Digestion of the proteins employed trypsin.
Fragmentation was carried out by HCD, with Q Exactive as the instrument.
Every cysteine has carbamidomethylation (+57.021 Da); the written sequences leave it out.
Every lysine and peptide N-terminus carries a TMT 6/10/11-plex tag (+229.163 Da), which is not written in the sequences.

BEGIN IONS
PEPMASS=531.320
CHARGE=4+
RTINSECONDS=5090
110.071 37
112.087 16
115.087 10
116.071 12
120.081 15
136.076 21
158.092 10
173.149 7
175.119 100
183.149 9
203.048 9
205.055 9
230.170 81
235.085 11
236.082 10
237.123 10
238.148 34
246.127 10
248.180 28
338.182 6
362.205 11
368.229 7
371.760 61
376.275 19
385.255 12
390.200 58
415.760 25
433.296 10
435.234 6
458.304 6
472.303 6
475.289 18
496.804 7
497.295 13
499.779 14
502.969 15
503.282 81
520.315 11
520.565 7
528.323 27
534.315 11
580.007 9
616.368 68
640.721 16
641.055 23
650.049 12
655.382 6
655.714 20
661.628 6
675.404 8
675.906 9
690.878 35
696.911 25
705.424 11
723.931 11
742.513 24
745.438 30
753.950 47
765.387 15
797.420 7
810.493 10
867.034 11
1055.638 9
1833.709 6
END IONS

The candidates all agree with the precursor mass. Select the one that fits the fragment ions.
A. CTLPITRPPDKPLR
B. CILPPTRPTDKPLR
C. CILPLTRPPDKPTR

It is B, CILPPTRPTDKPLR. The b and y ions that match come to 10 for A, 18 for B and 12 for C.

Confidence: 99%
Explained peaks: y1 = 175.12, y3 = 385.26, y4 = 742.51, y4 2+ = 371.76, y7 = 1055.64, y7 2+ = 528.32, y10 2+ = 705.42, y11 2+ = 753.95, y11 3+ = 502.97, y12 2+ = 810.49, y13 2+ = 867.03, b1 = 390.20, b2 = 503.28, b3 = 616.37, b7 2+ = 534.32, b10 2+ = 690.88, b11 3+ = 580.01, b13 3+ = 650.05, y1-NH3 = 158.09, y3-NH3 = 368.23, y10-NH3 2+ = 696.91, y11-NH3 2+ = 745.44, a1 = 362.21, a2 = 475.29, R-NH3 immonium = 112.09, tag ion = 230.17